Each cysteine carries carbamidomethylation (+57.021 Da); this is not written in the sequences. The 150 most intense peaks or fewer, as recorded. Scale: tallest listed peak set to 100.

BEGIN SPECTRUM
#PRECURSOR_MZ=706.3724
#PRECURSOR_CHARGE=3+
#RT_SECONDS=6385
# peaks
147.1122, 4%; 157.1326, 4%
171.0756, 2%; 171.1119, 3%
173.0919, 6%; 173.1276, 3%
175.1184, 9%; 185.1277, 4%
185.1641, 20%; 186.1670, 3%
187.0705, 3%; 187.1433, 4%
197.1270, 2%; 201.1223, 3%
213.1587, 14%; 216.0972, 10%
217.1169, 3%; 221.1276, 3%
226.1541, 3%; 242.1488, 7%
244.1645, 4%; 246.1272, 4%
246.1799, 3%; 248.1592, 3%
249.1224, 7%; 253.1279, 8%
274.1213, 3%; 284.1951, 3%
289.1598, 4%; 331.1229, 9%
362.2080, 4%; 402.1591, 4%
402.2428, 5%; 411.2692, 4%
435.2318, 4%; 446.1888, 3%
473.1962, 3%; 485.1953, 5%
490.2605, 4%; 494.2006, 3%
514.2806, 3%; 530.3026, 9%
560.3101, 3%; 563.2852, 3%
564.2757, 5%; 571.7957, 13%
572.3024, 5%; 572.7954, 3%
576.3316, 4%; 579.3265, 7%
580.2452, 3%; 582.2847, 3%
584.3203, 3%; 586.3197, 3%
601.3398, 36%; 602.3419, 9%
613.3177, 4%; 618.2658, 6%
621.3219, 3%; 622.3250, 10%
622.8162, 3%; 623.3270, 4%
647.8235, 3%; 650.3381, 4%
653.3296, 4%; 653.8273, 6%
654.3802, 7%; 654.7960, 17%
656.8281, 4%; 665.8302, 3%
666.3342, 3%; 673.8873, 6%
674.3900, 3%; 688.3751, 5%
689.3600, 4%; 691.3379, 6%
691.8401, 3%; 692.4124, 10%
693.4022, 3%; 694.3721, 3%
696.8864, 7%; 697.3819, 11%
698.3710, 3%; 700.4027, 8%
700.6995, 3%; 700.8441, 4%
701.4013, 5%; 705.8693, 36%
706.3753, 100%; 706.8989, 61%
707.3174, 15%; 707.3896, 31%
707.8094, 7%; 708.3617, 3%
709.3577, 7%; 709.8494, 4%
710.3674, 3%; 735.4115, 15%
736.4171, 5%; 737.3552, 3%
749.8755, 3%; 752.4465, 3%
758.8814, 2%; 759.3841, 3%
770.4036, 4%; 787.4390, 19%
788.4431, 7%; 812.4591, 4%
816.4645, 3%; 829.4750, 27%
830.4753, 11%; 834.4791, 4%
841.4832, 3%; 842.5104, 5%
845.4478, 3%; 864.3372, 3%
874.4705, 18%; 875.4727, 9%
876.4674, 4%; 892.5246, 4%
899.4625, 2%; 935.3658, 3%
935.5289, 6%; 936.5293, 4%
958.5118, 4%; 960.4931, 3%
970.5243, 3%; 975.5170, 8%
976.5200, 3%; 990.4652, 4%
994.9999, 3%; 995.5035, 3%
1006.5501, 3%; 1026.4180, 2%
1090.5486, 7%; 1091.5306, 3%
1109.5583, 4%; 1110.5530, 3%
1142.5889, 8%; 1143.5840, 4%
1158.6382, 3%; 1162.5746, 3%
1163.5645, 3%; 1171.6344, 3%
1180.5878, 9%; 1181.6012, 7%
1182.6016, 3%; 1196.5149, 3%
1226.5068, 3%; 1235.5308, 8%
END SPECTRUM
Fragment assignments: 175.1184 [y1] | 289.1598 [y2] | 402.2428 [y3] | 530.3026 [y4] | 601.3398 [y5] | 700.4027 [y6] | 787.4390 [y7] | 874.4705 [y8] | 975.5170 [y9] | 1090.5486 [y10] | 994.9999 [y19++] | 226.1541 [b2] | 411.2692 [b4] | 752.4465 [b7] | 514.2806 [b10++] | 1142.5889 [b11] | 571.7957 [b11++] | 622.3250 [b12++] | 665.8302 [b13++] | 709.3577 [b14++] | 758.8814 [b15++] | 584.3203 [y5-NH3] | 770.4036 [y7-NH3] | 735.4115 [b7-NH3] | 563.2852 [b11-NH3++] | 613.3177 [b12-H2O++] | 656.8281 [b13-H2O++] | 700.8441 [b14-NH3++] | 749.8755 [b15-H2O++] | 700.6995 [precursor-NH3+++] | 572.3024 [b11++ 13C] | 602.3419 [y5 13C] | 666.3342 [b13++ 13C] | 701.4013 [y6 13C] | 736.4171 [b7-NH3 13C] | 759.3841 [b15++ 13C] | 788.4431 [y7 13C] | 875.4727 [y8 13C] | 976.5200 [y9 13C] | 995.5035 [y19++ 13C] | 1143.5840 [b11 13C]
Sequences that fit:
#1 KPGKPMLSSTDTSSVAQLNR (prob. 99%)
Modifications: none
Formula: C88H153N27O31S
Mass error: +0.3 ppm
Matched intensity: 27%
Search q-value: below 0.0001

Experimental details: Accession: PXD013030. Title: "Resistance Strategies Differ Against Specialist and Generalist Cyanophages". Proteins were proteolysed with trypsin. The instrument was Q Exactive, and the fragmentation method was HCD.